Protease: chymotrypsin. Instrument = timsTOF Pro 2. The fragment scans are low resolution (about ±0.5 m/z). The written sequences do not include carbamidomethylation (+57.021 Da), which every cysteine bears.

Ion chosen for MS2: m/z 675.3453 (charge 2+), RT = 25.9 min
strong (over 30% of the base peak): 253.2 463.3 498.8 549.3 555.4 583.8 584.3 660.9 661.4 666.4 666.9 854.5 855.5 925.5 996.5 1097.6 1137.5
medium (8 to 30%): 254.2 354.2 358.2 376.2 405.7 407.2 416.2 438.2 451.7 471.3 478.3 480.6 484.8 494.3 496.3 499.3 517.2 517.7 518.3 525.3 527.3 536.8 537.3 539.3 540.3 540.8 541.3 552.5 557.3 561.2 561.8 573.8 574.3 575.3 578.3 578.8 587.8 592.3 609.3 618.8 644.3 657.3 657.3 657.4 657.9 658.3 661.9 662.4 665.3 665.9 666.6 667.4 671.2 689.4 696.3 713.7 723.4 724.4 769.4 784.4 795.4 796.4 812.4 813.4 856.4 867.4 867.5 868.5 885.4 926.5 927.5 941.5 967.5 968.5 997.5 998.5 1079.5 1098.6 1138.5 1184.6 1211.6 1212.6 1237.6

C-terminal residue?
Phenylalanine [F].

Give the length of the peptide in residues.
The peptide is 13 residues long.

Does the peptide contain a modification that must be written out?
No, none.

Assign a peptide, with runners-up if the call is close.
{"IVDARPAMAATSF": "99%"}

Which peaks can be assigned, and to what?
| m/z | ion |
|---|---|
| 253.2 | y2 |
| 354.2 | y3 |
| 496.3 | y5 |
| 795.4 | y8 |
| 1137.5 | y11 |
| 618.8 | y12++ |
| 555.4 | b5 |
| 723.4 | b7 |
| 854.5 | b8 |
| 925.5 | b9 |
| 463.3 | b9++ |
| 996.5 | b10 |
| 498.8 | b10++ |
| 1097.6 | b11 |
| 549.3 | b11++ |
| 1184.6 | b12 |
| 407.2 | y4-H2O |
| 478.3 | y5-H2O |
| 609.3 | y6-H2O |
| 537.3 | b5-H2O |
| 1079.5 | b11-H2O |
| 527.3 | a5 |
| 666.4 | precursor-H2O++ |
| 724.4 | b7 isotope |
| 926.5 | b9 isotope |
| 997.5 | b10 isotope |
| 1098.6 | b11 isotope |
| 1138.5 | y11 isotope |

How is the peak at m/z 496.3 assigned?
The peak at m/z 496.3 is the ion y5, which here means the last 5 residues (AATSF), charge 1+.

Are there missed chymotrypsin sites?
It has none.

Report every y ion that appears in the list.
y2, y3, y5, y8, y11 and y12.

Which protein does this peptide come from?
NSFL1 cofactor p47 (NSFL1C, Q9UNZ2), residues 325 to 337.